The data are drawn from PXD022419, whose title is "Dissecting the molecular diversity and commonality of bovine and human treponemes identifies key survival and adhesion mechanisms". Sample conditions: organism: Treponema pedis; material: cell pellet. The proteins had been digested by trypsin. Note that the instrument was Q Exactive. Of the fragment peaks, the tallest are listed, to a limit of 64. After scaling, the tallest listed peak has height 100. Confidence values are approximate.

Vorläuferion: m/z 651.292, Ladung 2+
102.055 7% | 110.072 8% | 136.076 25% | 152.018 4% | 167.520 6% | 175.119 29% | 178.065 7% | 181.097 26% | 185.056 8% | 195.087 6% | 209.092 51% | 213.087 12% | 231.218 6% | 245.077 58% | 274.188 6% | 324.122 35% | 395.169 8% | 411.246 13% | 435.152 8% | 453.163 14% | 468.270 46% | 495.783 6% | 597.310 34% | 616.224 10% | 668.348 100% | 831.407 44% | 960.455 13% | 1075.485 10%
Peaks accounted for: 175.12: y1, 274.19: y2, 411.25: y3, 468.27: y4, 597.31: y5, 668.35: y6, 831.41: y7, 960.46: y8, 1075.49: y9, 209.09: b2-H2O, 324.12: b3-H2O, 453.16: b4-H2O, 616.22: b5-H2O, 102.06: a1, 195.09: int(GH), 213.09: int(PD), 245.08: int(DE), 395.17: int(AEGH), 110.07: immonium H, 136.08: immonium Y
Plausible peptides:
- EPDEYAEGHVR (99%)
Chemical formula: C55H80N16O21
Intensity explained: 88%
Bond coverage: 9 of 10
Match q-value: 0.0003